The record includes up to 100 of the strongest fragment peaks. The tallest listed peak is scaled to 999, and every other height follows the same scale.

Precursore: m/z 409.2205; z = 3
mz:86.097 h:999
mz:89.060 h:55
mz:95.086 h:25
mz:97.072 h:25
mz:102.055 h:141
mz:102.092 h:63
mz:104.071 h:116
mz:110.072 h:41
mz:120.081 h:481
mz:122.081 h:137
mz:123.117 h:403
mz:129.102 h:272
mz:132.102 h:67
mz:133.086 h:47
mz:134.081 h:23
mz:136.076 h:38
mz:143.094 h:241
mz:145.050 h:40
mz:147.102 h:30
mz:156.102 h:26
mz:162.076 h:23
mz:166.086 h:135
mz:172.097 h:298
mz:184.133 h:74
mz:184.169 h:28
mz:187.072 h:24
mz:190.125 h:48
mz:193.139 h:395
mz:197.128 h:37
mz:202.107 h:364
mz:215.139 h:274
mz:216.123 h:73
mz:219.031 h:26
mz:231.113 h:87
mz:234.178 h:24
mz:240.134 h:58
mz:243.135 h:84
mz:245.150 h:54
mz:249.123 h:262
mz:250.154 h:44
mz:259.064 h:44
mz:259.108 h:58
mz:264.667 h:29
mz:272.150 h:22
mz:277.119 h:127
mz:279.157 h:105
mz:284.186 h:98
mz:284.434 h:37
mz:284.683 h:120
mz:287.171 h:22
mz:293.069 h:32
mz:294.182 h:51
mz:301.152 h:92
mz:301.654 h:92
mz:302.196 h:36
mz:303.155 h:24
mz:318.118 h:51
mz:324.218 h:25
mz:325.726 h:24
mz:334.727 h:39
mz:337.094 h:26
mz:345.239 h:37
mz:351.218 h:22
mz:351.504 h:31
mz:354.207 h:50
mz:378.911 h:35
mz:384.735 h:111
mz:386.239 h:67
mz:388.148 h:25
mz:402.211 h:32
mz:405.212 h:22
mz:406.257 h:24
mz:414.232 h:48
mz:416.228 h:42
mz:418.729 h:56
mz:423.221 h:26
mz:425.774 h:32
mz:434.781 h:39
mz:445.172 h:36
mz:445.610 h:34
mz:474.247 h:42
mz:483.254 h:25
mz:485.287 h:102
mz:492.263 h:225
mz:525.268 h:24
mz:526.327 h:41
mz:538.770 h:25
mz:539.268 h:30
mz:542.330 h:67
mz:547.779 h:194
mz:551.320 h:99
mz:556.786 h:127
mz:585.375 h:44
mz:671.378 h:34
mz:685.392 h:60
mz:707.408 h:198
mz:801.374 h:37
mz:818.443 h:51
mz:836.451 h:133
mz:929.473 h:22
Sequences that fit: {"LEFEGVKEKF": "99%"}
Modified residues: none
Formula: C58H88N12O17
Monoisotopic mass: 1224.6390 Da
Mass error: +0.5 ppm
Species: Homo sapiens
Measured neutral mass: 1224.640 Da
Marked peaks: 86.097 = L/I immonium, 120.081 = F immonium, 215.139 = a2, 492.263 = y8++, 707.408 = y6, 547.779 = y9-H2O++, 102.055 = E immonium, 166.086 = y1, 836.451 = y7, 556.786 = y9++, 551.320 = y4, 243.135 = b2, 386.239 = internal-KEK, 418.729 = y7++, 294.182 = y2, 818.443 = y7-H2O, 354.207 = y6++, 414.232 = internal-EGVK, 423.221 = y3, 483.254 = y8-H2O++, 405.212 = y3-H2O

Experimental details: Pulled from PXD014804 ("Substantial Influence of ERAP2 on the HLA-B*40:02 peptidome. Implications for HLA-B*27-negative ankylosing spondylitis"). The sample derives from Homo sapiens. Proteolytic digestion was not part of the sample preparation. Mass spectrometer: Q Exactive. Fragmentation method: HCD.